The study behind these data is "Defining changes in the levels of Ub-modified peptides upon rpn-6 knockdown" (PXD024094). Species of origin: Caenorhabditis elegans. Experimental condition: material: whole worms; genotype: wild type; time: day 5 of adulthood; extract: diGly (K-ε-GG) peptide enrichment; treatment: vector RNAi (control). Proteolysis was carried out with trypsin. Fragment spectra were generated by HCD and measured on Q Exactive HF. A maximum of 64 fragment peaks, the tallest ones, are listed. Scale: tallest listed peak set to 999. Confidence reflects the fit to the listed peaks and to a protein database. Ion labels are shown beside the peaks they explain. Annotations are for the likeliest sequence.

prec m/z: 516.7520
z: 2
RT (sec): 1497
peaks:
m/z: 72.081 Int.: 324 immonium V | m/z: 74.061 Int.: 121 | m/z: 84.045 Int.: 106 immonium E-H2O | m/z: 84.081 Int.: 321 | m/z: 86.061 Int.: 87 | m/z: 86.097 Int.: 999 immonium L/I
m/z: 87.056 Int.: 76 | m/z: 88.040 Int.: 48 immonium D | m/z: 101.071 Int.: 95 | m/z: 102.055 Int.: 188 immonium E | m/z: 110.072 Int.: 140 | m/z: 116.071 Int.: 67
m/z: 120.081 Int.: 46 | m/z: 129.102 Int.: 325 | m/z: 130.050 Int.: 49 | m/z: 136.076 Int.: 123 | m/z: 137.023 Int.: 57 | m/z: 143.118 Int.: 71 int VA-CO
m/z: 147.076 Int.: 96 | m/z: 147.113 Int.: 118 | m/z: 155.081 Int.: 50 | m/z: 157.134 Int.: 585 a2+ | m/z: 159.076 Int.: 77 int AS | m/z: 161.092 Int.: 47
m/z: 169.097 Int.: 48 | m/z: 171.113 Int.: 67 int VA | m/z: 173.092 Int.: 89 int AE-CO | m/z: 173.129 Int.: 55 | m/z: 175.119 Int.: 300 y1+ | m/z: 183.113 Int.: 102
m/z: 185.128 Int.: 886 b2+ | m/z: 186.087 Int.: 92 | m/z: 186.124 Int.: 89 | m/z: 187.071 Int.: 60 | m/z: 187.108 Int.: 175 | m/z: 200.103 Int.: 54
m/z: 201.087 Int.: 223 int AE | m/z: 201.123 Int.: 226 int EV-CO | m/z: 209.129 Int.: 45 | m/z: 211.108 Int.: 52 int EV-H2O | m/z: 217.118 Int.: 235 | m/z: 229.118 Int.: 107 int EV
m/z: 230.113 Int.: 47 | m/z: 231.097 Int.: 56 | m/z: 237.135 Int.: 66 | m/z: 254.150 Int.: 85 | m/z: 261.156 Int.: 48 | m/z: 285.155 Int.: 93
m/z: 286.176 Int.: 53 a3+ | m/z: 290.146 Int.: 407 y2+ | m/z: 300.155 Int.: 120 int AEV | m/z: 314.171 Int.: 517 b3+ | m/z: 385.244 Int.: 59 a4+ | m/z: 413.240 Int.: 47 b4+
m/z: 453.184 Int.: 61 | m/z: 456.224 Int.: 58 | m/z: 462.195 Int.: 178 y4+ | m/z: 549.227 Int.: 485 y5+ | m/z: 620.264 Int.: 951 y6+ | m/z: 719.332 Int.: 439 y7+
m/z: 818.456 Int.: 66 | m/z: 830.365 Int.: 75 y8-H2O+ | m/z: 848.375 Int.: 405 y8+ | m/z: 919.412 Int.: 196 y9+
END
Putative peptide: LAEVASGDDR
How sure: very high
Elemental formula: C41H69N13O18 | Explained intensity: 71% | Cleavages seen: 8 of 9 | Observed mass: 1031.489 Da